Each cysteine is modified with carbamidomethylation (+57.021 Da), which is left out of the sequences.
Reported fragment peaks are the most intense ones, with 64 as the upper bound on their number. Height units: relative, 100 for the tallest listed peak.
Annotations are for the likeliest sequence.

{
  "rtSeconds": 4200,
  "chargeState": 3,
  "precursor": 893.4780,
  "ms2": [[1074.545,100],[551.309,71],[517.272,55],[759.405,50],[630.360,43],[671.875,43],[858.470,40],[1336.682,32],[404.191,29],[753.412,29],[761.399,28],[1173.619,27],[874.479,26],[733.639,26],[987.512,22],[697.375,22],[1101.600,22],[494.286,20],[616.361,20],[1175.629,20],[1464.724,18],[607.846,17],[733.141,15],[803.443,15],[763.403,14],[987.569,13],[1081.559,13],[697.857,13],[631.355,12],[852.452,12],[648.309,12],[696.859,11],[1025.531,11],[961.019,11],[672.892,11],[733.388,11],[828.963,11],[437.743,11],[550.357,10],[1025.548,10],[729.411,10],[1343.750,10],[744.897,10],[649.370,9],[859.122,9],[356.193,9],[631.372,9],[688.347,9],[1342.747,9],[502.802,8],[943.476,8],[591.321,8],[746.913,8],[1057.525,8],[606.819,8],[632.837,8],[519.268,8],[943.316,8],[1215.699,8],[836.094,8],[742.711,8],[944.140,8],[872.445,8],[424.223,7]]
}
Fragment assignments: 1074.55 y9, 551.31 b10^2, 517.27 y4, 759.41 y6, 630.36 y5, 671.88 b12^2, 858.47 y7, 1336.68 y11, 404.19 y3, 753.41 b13^2, 761.40 b7, 1173.62 y10, 874.48 b8, 987.51 y8, 1101.60 b10, 494.29 b9^2, 1464.72 y12, 607.85 b11^2, 987.57 b9, 1081.56 b19^2, 648.31 b6, 437.74 b8^2, 1343.75 b12 13C, 744.90 b13-NH3^2, 356.19 internal-NLQ, 1342.75 b12, 1057.53 y9-NH3
Top hit: PNHADILLINLQYVSEVEIINDR
Posterior probability: 0.99
Theoretical neutral mass: 2677.4075 Da | Bond coverage: 15 of 22 | Source protein: Protein LSM12 (LSM12, Q3MHD2) | Organism: Homo sapiens | Measured neutral mass: 2677.412 Da | Residues the ladder does not order: P1-I6, N21-R23

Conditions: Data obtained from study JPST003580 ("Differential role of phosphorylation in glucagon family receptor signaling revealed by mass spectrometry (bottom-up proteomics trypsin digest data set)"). The sample comes from Homo sapiens. The protease here was trypsin.